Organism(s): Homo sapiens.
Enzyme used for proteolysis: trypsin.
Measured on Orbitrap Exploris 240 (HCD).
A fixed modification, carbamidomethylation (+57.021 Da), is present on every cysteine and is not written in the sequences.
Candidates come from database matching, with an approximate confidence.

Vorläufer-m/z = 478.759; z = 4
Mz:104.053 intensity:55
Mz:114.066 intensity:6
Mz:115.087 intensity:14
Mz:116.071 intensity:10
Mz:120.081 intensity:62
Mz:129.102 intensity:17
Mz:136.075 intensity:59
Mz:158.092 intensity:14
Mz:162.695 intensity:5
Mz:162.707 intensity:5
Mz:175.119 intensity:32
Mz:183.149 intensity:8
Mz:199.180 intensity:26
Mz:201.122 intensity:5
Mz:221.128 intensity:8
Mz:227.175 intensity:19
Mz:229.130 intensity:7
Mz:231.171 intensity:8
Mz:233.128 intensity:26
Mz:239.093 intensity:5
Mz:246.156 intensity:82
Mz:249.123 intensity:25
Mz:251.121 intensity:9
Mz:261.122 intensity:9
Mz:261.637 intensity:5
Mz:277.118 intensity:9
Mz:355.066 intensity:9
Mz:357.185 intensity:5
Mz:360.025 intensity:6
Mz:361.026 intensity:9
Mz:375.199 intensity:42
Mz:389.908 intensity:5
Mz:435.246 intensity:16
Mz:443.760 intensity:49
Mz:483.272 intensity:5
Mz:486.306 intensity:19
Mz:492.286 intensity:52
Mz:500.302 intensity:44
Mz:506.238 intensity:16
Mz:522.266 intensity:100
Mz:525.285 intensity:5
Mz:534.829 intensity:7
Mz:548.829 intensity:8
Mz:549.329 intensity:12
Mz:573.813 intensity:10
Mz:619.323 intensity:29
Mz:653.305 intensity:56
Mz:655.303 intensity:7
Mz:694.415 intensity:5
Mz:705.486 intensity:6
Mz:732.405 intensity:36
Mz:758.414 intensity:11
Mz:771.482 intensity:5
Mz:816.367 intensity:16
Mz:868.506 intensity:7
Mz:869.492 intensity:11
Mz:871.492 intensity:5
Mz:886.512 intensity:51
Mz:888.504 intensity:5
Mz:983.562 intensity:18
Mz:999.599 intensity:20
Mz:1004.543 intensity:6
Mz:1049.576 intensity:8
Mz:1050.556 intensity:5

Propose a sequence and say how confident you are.
  KLRPLYDIPYMFEAR: very strong

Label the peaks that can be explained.
104.053 M immonium, 120.081 F immonium, 136.075 Y immonium, 158.092 y1-NH3, 175.119 y1, 229.130 y2-NH3, 233.128 PY-CO internal, 246.156 y2, 249.123 FE-CO internal, 261.122 PY internal, 261.637 y4++, 277.118 FE internal, 357.185 y3-H2O, 375.199 y3, 435.246 b7-NH3++, 443.760 b7++, 500.302 b8++, 522.266 y4, 548.829 b9++, 653.305 y5, 771.482 b6, 816.367 y6, 868.506 b7-H2O, 869.492 b7-NH3, 886.512 b7, 999.599 b8

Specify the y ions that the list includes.
y1, y2, y3, y4, y5 and y6.